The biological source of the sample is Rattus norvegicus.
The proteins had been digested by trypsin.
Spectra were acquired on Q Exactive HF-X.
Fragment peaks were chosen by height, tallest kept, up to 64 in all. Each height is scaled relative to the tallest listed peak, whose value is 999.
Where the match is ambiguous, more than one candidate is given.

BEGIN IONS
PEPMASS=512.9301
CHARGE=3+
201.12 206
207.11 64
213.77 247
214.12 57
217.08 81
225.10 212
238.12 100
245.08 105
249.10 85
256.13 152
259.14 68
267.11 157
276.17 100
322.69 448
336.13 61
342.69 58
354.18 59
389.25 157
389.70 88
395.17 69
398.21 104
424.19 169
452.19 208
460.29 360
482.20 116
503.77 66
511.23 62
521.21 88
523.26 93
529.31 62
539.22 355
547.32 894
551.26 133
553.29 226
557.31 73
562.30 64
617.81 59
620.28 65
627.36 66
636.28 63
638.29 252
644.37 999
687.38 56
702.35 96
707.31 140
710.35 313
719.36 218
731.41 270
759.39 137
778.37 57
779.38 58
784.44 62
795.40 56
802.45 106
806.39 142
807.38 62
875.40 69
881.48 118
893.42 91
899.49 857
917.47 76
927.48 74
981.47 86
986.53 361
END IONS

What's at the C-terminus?
It is arginine (R).

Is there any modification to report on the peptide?
No, nothing to report.

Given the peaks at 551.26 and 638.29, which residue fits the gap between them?
Here the gap is 87.03, a match for serine (S) with its residue mass of 87.03.

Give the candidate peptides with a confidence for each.
VGGAEHSPASPSALTR (very strong, 99%)

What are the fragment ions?
214.12 b3
225.10 int. HS
238.12 int. SPA-H2O
249.10 int. EH-H2O
256.13 int. SPA
259.14 y2-NH3
267.11 int. EH
276.17 y2
322.69 y6++
389.25 y3
395.17 int. GAEH
460.29 y4
529.31 y5-H2O
547.32 y5
551.26 b6
553.29 y11-H2O++
562.30 y11++
617.81 y12-H2O++
620.28 b7-H2O
638.29 b7
644.37 y6
710.35 y15-H2O++
719.36 y15++
731.41 y7
784.44 y8-H2O
802.45 y8
806.39 b9
875.40 b10-H2O
881.48 y9-H2O
893.42 b10
899.49 y9
986.53 y10

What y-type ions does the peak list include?
y2, y3, y4, y5, y6, y7, y8, y9, y10, y11 and y15.

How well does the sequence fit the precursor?
From the calculated m/z, 512.9303, an error of -0.5 ppm follows.

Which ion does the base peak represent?
The m/z 644.37 peak is y6, meaning the last 6 residues (PSALTR), charge 1+.